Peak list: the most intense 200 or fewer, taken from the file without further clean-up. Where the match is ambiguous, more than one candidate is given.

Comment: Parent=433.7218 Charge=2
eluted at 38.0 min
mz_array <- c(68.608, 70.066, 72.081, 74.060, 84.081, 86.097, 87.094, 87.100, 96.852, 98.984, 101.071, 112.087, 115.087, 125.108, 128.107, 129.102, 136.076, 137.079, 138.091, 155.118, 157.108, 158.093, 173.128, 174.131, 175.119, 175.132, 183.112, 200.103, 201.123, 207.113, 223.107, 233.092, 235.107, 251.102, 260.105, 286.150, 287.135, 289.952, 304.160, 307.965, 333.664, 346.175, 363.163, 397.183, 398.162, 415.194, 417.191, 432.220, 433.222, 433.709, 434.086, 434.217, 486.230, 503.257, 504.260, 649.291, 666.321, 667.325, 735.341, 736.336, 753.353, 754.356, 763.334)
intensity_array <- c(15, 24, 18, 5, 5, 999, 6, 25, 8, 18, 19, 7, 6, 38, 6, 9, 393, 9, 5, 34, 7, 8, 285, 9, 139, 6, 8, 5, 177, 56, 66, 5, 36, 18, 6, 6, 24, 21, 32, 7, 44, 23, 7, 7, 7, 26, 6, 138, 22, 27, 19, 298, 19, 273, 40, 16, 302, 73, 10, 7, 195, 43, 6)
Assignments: 175.119 is y1; 304.160 is y2; 503.257 is y4; 666.321 is y5; 333.664 is y5 2+; 753.353 is y6; 201.123 is b2; 157.108 is y1-H2O; 158.093 is y1-NH3; 286.150 is y2-H2O; 287.135 is y2-NH3; 415.194 is y3-NH3; 486.230 is y4-NH3; 649.291 is y5-NH3; 735.341 is y6-H2O; 183.112 is b2-H2O; 346.175 is b3-H2O; 173.128 is a2; 200.103 is internal-AQ; 207.113 is internal-YA-CO; 223.107 is internal-SY-CO; 233.092 is internal-SY-H2O; 235.107 is internal-YA; 251.102 is internal-SY; 363.163 is internal-YAQ; 86.097 is Imm-L/I; 101.071 is Imm-Q; 112.087 is Imm-R-NH3; 136.076 is Imm-Y; 87.100 is Imm-L/I isotope; 137.079 is Imm-Y isotope; 174.131 is a2 isotope; 504.260 is y4 isotope; 667.325 is y5 isotope; 754.356 is y6 isotope
Assignment: LSYAQER, confident
PTMs: none | Elemental formula: C37H59N11O13 | Monoisotopic mass: 865.4294 Da | Share of listed intensity explained: 81% | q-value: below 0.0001 | Order not shown by the fragments: A4-Q5

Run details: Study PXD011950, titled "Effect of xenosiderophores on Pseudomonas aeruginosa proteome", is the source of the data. In terms of species, the sample is from Pseudomonas aeruginosa PAO1. Conditions of this sample: strain: PAO1; material: cell lysate; medium: iron-starvation medium. Digestion protease: trypsin. Instrument = Q Exactive.